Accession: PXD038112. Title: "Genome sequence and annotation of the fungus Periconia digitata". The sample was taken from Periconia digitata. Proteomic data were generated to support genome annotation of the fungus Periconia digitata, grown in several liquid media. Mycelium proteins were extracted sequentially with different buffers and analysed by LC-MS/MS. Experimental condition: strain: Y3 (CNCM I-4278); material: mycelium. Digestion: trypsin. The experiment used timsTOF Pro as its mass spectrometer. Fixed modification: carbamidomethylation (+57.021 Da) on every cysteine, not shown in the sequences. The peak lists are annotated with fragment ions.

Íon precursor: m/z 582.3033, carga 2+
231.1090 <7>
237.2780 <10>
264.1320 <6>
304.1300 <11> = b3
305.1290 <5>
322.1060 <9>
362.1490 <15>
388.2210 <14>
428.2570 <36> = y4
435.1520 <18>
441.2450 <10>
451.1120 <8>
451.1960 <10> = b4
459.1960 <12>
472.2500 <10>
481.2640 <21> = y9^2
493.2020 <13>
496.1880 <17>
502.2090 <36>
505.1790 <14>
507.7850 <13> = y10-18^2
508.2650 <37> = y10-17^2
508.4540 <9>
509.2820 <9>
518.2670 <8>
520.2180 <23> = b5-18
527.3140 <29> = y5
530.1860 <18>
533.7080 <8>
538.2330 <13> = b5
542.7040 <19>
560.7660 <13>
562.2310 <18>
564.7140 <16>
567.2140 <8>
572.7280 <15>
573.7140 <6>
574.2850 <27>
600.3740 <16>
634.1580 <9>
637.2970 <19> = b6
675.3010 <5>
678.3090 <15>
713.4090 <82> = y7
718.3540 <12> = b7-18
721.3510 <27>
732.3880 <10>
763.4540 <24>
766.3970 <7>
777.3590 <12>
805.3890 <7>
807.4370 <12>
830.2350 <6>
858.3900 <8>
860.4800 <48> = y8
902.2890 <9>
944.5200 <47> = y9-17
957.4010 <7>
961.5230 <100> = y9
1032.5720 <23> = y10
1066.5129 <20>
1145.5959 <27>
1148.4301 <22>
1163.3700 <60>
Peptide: MATFSVVPSPK
Confidence: 99%
Modifications: none
Molecular formula: C53H86N12O15S
Theoretical neutral mass: 1162.6056 Da
Mass error: -11.7 ppm
Explained intensity: 43%
Cleavages seen: 7 of 10
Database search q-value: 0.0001
Protein's organism: Periconia digitata
Observed mass: 1162.592 Da
Order not shown by the fragments: P8-K11